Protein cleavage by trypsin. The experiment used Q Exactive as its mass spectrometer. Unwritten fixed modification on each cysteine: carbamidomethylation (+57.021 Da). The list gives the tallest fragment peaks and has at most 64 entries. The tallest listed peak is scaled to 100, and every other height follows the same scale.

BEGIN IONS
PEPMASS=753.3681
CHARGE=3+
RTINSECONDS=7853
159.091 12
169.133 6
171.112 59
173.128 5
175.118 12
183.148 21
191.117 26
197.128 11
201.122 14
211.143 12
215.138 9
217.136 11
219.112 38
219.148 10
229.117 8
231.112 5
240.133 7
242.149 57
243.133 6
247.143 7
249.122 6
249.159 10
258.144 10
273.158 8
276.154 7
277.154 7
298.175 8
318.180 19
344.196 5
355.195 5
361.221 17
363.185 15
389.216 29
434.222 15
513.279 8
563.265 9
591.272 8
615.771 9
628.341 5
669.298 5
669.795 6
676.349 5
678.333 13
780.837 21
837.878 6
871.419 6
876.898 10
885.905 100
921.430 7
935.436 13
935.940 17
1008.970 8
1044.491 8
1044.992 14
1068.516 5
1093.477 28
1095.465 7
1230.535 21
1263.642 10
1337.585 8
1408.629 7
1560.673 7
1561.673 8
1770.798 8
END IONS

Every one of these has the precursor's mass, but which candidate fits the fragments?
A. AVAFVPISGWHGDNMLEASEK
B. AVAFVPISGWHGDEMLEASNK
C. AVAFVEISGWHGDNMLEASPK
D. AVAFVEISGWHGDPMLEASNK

AVAFVPISGWHGDNMLEASEK, choice A. How many b and y ions does each candidate match? 19 for A, 14 for B, 8 for C and 8 for D.

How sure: 0.99
Peak assignments: {"159.091": "immonium W", "169.133": "internal-VP-CO", "171.112": "b2", "173.128": "internal-IS-CO", "183.148": "internal-PI-CO", "191.117": "internal-AF-CO", "197.128": "internal-VP", "201.122": "internal-IS", "211.143": "internal-PI", "215.138": "internal-LE-CO", "219.112": "internal-AF", "219.148": "internal-FV-CO", "242.149": "b3", "243.133": "internal-LE", "247.143": "internal-FV", "258.144": "y2-H2O", "276.154": "y2", "298.175": "internal-PIS", "318.180": "internal-VAF", "344.196": "internal-FVP", "355.195": "internal-PISG", "361.221": "a4", "363.185": "y3", "389.216": "b4", "434.222": "y4", "563.265": "y5", "615.771": "y11++", "676.349": "y6", "678.333": "internal-PISGWH", "780.837": "y14++", "876.898": "y16-H2O++", "885.905": "y16++", "921.430": "y8", "935.436": "y17++", "935.940": "y17++ isotope", "1008.970": "y18++", "1044.491": "y19++", "1044.992": "y19++ isotope", "1093.477": "y10", "1230.535": "y11", "1560.673": "y14", "1561.673": "y14 isotope", "1770.798": "y16"}